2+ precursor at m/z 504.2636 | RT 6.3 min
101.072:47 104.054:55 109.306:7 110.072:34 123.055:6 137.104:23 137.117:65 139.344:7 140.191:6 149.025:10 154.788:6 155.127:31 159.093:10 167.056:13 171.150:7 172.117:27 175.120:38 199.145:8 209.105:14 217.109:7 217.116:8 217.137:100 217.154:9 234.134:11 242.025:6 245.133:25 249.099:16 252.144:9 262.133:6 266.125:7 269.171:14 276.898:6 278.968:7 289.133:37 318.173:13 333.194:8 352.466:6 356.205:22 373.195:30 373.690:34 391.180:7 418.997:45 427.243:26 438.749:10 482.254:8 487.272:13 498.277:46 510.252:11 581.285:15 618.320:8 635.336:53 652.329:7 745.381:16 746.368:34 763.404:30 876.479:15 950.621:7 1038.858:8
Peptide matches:
1. MLQHAASNK[Label:13C(6)15N(2)], 99%
Mods: a heavy SILAC label on K9
Bonds covered: 8 of 8
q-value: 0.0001
From protein: Ras GTPase-activating-like protein IQGAP1 (IQGAP1, P46940)
Observed mass: 1006.513 Da
Order taken from the database: none
Fragment ions: [(101.072, "immonium Q"), (104.054, "immonium M"), (110.072, "immonium H"), (137.117, "y1-H2O"), (155.127, "y1"), (209.105, "internal-HA"), (217.137, "a2"), (245.133, "b2"), (252.144, "y2-NH3"), (266.125, "internal-QH"), (269.171, "y2"), (318.173, "y6 2+"), (356.205, "y3"), (373.195, "b3"), (373.690, "y7-NH3 2+"), (427.243, "y4"), (438.749, "y8 2+"), (482.254, "a4"), (498.277, "y5"), (510.252, "b4"), (581.285, "b5"), (618.320, "y6-NH3"), (635.336, "y6"), (652.329, "b6"), (745.381, "y7-H2O"), (746.368, "y7-NH3"), (763.404, "y7"), (876.479, "y8")]

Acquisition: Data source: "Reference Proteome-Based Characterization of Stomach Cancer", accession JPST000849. The material is from Homo sapiens. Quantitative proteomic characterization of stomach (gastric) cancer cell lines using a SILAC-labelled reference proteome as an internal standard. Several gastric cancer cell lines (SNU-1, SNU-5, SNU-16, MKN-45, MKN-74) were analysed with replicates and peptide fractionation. Protease for the digest: trypsin. Mass spectrometer Q Exactive, fragmentation HCD.